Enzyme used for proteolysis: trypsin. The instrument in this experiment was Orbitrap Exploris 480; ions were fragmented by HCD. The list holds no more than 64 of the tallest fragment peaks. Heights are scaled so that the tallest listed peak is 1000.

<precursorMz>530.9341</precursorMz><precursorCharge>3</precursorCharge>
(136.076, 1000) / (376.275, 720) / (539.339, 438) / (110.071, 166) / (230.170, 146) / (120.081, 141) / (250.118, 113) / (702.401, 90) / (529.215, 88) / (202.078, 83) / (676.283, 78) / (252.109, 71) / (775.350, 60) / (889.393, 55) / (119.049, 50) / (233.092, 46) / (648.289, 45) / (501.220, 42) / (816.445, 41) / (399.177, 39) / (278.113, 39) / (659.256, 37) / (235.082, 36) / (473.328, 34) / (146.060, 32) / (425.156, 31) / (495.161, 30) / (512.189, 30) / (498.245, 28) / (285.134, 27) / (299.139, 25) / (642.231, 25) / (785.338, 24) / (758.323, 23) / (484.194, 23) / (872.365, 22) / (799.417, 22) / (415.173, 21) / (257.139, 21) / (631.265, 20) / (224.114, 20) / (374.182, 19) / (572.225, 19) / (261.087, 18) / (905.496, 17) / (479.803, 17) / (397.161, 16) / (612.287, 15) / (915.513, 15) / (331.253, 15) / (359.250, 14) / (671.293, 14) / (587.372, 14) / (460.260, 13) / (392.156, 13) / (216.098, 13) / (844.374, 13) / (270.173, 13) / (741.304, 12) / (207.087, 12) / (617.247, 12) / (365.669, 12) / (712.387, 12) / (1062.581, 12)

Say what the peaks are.
imm Y (136.076), y1 (376.275), y2 (539.339), imm H (110.071), intact tag (230.170), imm F (120.081), a2 (250.118), y3 (702.401), b4 (529.215), b5 (676.283), NH internal (252.109), b6 (775.350), b7 (889.393), a5 (648.289), a4 (501.220), y4 (816.445), NHF internal (399.177), b2 (278.113), b5-NH3 (659.256), b4-NH3 (512.189), NHFV internal (498.245), HF internal (285.134), b6-NH3 (758.323), b7-NH3 (872.365), y4-NH3 (799.417), YNH internal (415.173), HF-CO internal (257.139), NH-CO internal (224.114), b2-NH3 (261.087), y5 (915.513), y1-NH3 (359.250), b3 (392.156), y2^2+ (270.173), y6 (1062.581)

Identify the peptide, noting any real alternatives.
NYNHFVNYYK(tmt)
Confidence: 0.99
Not ruled out: none in contention

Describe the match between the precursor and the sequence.
-1.6 ppm, based on a calculated m/z of 530.9349.

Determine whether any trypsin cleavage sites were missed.
Missed cleavages: none.